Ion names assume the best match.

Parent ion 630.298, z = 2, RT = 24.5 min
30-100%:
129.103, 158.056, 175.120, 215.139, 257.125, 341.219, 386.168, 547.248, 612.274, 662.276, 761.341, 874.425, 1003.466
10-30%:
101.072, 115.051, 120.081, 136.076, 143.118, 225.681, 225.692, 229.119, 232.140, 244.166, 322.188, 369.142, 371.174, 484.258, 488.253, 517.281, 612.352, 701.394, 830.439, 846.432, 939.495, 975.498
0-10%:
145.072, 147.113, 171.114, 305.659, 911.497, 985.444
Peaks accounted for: {"175.120": "y1+", "232.140": "y2+", "547.248": "y5+", "662.276": "y6+", "761.341": "y7+", "874.425": "y8+", "1003.466": "y9+", "158.056": "b1+", "257.125": "b2+", "386.168": "b3+", "369.142": "b3-NH3+", "229.119": "int. VE"}
Rank 1: (carb)-NVELVDGEEGR 85%; none of these 15%
Modified residues: carbamylation on the N-terminus
Calculated mass: 1258.5790 Da
Backbone bonds with an ion: 8 of 10
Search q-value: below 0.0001
Protein: Hexokinase-2 (Hk2, O08528)
Residues: 692-702
Organism: Mus musculus
Order not fixed by the main ion series: G7-E9

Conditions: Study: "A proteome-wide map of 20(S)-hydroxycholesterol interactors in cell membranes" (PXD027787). Species sampled: Mus musculus. The sample: strain: NIH3T3; material: cell lysate; extract: biotinylated 20(S)-hydroxycholesterol probe pulldown. The protease used was trypsin. The method of fragmentation was HCD.